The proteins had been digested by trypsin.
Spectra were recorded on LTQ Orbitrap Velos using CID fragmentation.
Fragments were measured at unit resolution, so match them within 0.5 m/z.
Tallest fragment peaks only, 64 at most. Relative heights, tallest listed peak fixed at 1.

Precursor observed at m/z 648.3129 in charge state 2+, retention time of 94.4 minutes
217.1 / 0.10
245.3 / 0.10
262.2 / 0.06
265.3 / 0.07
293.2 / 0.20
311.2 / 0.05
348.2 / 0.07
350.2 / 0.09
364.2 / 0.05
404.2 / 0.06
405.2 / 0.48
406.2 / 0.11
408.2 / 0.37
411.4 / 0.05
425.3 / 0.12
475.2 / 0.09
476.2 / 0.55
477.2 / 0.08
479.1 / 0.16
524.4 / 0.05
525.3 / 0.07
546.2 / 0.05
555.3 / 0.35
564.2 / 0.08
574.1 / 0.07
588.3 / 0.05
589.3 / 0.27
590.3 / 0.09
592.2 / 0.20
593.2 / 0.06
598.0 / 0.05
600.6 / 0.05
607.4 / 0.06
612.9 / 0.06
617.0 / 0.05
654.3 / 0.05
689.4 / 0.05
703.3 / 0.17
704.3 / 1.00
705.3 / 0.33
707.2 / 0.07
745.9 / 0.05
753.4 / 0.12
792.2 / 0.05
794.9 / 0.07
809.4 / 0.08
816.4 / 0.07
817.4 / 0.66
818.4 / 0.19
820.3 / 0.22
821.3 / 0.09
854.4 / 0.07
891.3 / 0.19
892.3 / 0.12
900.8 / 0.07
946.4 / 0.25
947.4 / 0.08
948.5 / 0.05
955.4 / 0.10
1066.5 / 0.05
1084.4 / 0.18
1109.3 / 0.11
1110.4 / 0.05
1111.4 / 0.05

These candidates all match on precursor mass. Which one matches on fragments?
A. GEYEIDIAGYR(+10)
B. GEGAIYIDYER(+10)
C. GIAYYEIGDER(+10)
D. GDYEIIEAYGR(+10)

Choice A (GEYEIDIAGYR(+10)). b and y ions with a match: 17 for A, 7 for B, 4 for C and 5 for D.

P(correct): 99%
What each peak is:
ion	m/z
y6	704.3
y7	817.4
y4	476.2
y3	405.2
y9++	555.3
y6 M+1	705.3
y5	589.3
y8	946.4
b7	820.3
b5	592.2
y7 M+1	818.4
b8	891.3
b4	479.1
b8 M+1	892.3
y3 M+1	406.2
y5 M+1	590.3
b3	350.2
b7 M+1	821.3
a5	564.2
y8 M+1	947.4
y4 M+1	477.2
b6	707.2
y2	348.2
b5-H2O	574.1
b5 M+1	593.2
b10	1111.4
b6-H2O	689.4